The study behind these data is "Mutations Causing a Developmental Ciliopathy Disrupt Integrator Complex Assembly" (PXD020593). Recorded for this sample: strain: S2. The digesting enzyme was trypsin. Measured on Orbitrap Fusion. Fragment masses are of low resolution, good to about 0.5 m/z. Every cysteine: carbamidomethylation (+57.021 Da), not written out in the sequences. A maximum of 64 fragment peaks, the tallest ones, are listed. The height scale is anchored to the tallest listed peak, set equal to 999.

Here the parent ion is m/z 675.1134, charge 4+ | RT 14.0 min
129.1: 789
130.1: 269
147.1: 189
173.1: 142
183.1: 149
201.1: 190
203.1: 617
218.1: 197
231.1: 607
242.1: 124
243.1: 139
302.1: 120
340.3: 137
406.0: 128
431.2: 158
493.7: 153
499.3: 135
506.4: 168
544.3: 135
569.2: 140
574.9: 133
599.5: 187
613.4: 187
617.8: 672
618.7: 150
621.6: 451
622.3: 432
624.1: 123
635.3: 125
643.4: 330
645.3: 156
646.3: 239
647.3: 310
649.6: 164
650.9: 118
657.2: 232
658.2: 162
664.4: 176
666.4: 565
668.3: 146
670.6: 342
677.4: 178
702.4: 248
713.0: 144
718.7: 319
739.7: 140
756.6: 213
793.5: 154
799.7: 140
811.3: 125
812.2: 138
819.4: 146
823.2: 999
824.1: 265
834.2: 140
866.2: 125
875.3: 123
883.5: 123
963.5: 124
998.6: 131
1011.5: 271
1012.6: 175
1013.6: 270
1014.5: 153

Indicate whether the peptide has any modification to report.
No, there is none to report.

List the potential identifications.
1. TEAEIKTESTEKPNKPLVNGEAIAK, 99%

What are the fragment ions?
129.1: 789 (y1-H2O)
130.1: 269 (none)
147.1: 189 (y1)
173.1: 142 (none)
183.1: 149 (none)
201.1: 190 (y2-NH3)
203.1: 617 (a2)
218.1: 197 (y2)
231.1: 607 (b2)
242.1: 124 (none)
243.1: 139 (none)
302.1: 120 (b3)
340.3: 137 (none)
406.0: 128 (none)
431.2: 158 (b4)
493.7: 153 (none)
499.3: 135 (none)
506.4: 168 (y10^2)
544.3: 135 (b5)
569.2: 140 (none)
574.9: 133 (none)
599.5: 187 (none)
613.4: 187 (none)
617.8: 672 (none)
618.7: 150 (none)
621.6: 451 (none)
622.3: 432 (none)
624.1: 123 (none)
635.3: 125 (none)
643.4: 330 (none)
645.3: 156 (none)
646.3: 239 (none)
647.3: 310 (none)
649.6: 164 (none)
650.9: 118 (none)
657.2: 232 (none)
658.2: 162 (none)
664.4: 176 (none)
666.4: 565 (b18^3)
668.3: 146 (none)
670.6: 342 (precursor-H2O^4)
677.4: 178 (none)
702.4: 248 (y7)
713.0: 144 (none)
718.7: 319 (y20^3)
739.7: 140 (none)
756.6: 213 (none)
793.5: 154 (none)
799.7: 140 (none)
811.3: 125 (none)
812.2: 138 (none)
819.4: 146 (none)
823.2: 999 (y23^3)
824.1: 265 (none)
834.2: 140 (none)
866.2: 125 (none)
875.3: 123 (none)
883.5: 123 (b16-H2O^2)
963.5: 124 (y18^2)
998.6: 131 (b18^2)
1011.5: 271 (y10)
1012.6: 175 (y10 M+1)
1013.6: 270 (y19^2)
1014.5: 153 (none)

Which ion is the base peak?
The signal at m/z 823.2 is annotated y23^3: the last 23 residues (AEIKTESTEKPNKPLVNGEAIAK), charge 3+.